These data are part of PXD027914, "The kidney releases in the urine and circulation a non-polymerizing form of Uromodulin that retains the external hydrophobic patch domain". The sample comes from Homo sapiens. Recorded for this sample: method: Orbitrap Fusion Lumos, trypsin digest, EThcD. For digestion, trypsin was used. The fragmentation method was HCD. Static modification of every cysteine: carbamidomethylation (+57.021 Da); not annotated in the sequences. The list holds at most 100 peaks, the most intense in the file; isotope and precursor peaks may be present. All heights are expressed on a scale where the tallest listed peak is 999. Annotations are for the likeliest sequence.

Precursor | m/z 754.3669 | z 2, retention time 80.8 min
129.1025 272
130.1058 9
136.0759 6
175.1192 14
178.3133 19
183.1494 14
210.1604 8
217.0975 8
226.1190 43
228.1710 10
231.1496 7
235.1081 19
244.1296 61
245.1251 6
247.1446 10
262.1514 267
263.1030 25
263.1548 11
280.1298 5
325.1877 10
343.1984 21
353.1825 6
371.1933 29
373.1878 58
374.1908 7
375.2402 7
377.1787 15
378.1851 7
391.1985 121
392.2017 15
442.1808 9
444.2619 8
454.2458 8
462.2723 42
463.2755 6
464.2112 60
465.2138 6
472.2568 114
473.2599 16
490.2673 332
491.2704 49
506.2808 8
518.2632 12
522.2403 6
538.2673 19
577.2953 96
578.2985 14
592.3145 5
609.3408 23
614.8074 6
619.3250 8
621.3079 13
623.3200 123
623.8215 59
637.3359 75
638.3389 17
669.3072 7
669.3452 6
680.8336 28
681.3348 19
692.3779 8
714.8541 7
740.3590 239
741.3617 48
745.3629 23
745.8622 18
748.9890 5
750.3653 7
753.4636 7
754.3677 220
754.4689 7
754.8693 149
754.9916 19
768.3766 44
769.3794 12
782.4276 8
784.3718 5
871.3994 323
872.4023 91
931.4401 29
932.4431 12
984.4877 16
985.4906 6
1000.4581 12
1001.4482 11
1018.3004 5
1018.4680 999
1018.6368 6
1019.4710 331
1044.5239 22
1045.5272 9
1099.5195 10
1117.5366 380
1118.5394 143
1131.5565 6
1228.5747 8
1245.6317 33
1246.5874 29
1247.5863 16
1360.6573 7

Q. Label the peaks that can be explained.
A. 175.1192 (y1); 262.1514 (y2); 377.1787 (y3); 464.2112 (y4); 577.2953 (y5); 740.3590 (y6); 871.3994 (y7); 1018.4680 (y8); 1117.5366 (y9); 1245.6317 (y10); 623.3200 (y10 2+); 1360.6573 (y11); 680.8336 (y11 2+); 263.1030 (b2); 391.1985 (b3); 490.2673 (b4); 637.3359 (b5); 768.3766 (b6); 931.4401 (b7); 1044.5239 (b8); 1131.5565 (b9); 1246.5874 (b10); 245.1251 (y2-NH3); 1000.4581 (y8-H2O); 1001.4482 (y8-NH3); 1099.5195 (y9-H2O); 614.8074 (y10-NH3 2+); 373.1878 (b3-H2O); 472.2568 (b4-H2O); 619.3250 (b5-H2O); 750.3653 (b6-H2O); 1228.5747 (b10-H2O); 235.1081 (a2); 462.2723 (a4); 609.3408 (a5); 745.3629 (precursor-H2O 2+); 754.3677 (precursor 2+); 228.1710 (internal KV); 244.1296 (internal DK); 247.1446 (internal VF); 343.1984 (internal DKV); 375.2402 (internal KVF); 378.1851 (internal VFM); 442.1808 (internal FMY); 506.2808 (internal KVFM); 136.0759 (imm. Y); 263.1548 (y2 iso1); 374.1908 (b3-H2O iso1); 392.2017 (b3 iso1); 463.2755 (a4 iso1); 465.2138 (y4 iso1); 473.2599 (b4-H2O iso1); 491.2704 (b4 iso1); 578.2985 (y5 iso1); 623.8215 (y10 2+ iso1); 638.3389 (b5 iso1); 681.3348 (y11 2+ iso1); 741.3617 (y6 iso1); 745.8622 (precursor-H2O 2+ iso1); 754.8693 (precursor 2+ iso1); 769.3794 (b6 iso1); 872.4023 (y7 iso1); 932.4431 (b7 iso1); 1019.4710 (y8 iso1); 1045.5272 (b8 iso1); 1118.5394 (y9 iso1); 1247.5863 (b10 iso1)

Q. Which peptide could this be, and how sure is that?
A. FDKVFMYLSDSR (99%)

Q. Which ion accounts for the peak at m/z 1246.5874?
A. It is b10 at m/z 1246.5874: the first 10 residues (FDKVFMYLSD), charge 1+.

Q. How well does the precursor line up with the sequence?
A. Compared with the calculated m/z (754.3661), the error amounts to +1.0 ppm.

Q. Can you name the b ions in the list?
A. b2, b3, b4, b5, b6, b7, b8, b9 and b10.